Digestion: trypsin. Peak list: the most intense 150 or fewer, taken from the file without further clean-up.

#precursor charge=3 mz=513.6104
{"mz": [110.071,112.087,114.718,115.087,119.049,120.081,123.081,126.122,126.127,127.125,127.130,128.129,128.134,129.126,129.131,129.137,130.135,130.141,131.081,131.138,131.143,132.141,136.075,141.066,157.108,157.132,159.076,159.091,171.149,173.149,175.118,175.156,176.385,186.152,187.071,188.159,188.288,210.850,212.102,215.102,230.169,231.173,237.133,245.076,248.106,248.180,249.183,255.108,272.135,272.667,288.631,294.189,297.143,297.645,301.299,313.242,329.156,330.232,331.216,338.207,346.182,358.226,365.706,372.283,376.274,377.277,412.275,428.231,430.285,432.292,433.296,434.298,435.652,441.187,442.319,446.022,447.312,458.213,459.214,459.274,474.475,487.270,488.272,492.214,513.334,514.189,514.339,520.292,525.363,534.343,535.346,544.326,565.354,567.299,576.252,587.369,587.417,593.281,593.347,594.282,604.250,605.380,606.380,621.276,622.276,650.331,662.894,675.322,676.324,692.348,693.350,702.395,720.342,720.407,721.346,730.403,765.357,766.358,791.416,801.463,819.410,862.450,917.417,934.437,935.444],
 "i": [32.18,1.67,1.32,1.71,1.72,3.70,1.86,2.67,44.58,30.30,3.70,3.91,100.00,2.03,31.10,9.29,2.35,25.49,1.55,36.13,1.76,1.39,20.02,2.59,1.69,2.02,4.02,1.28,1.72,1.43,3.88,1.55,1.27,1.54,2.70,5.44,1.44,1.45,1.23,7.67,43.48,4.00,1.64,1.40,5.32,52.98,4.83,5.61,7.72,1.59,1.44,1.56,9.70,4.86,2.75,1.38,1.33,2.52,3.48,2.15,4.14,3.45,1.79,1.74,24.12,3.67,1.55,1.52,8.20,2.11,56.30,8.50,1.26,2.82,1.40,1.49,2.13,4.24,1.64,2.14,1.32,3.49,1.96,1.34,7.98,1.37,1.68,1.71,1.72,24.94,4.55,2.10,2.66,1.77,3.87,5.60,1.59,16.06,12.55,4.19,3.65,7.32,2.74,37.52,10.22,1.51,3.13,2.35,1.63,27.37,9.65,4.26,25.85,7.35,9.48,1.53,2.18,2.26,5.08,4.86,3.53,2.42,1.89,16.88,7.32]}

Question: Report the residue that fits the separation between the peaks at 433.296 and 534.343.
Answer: The peaks are 101.047 apart, matching threonine (T) with residue mass 101.048.

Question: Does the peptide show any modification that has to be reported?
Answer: Yes, the peptide has a TMT 6/10/11-plex tag on K11.

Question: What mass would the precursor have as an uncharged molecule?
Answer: It comes to 1537.809 Da, via (m/z − 1.00728) × 3.

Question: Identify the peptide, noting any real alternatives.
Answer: RDWYVVDATGK[TMT6plex], 99%

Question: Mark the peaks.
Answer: 376.274 [y(1)], 433.296 [y(2)], 534.343 [y(3)], 605.380 [y(4)], 720.407 [y(5)], 272.135 [b(2)], 458.213 [b(3)], 621.276 [b(4)], 720.342 [b(5)], 819.410 [b(6)], 934.437 [b(7)], 587.369 [y(4)-H2O], 294.189 [y(4)-H2O++], 702.395 [y(5)-H2O], 801.463 [y(6)-H2O], 255.108 [b(2)-NH3], 441.187 [b(3)-NH3], 604.250 [b(4)-NH3], 917.417 [b(7)-NH3], 593.281 [a(4)], 692.348 [a(5)], 791.416 [a(6)], 131.081 [TG-CO internal], 141.066 [TG-H2O internal], 159.076 [TG internal], 187.071 [DA internal], 215.102 [VD internal], 112.087 [imm R-NH3], 136.075 [imm Y], 159.091 [imm W], 230.169 [whole tag], 126.122 [tag reporter], 126.127 [tag reporter], 127.125 [tag reporter], 127.130 [tag reporter], 128.129 [tag reporter], 128.134 [tag reporter], 129.126 [tag reporter], 129.131 [tag reporter], 129.137 [tag reporter], 130.135 [tag reporter], 130.141 [tag reporter], 131.138 [tag reporter], 131.143 [tag reporter], 132.141 [tag reporter M+1], 231.173 [whole tag M+1], 377.277 [y(1) M+1], 434.298 [y(2) M+1], 459.214 [b(3) M+1], 535.346 [y(3) M+1], 594.282 [a(4) M+1], 606.380 [y(4) M+1], 622.276 [b(4) M+1], 693.350 [a(5) M+1], 721.346 [b(5) M+1], 935.444 [b(7) M+1]

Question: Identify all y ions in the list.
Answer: y1, y2, y3, y4 and y5.

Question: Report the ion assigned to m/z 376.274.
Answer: The ion at m/z 376.274 is y(1), corresponding to the last residue (K), charge 1+.

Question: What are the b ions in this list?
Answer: b2, b3, b4, b5, b6 and b7.

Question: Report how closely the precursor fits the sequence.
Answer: The theoretical value, m/z 513.6103, yields a relative error of +0.1 ppm.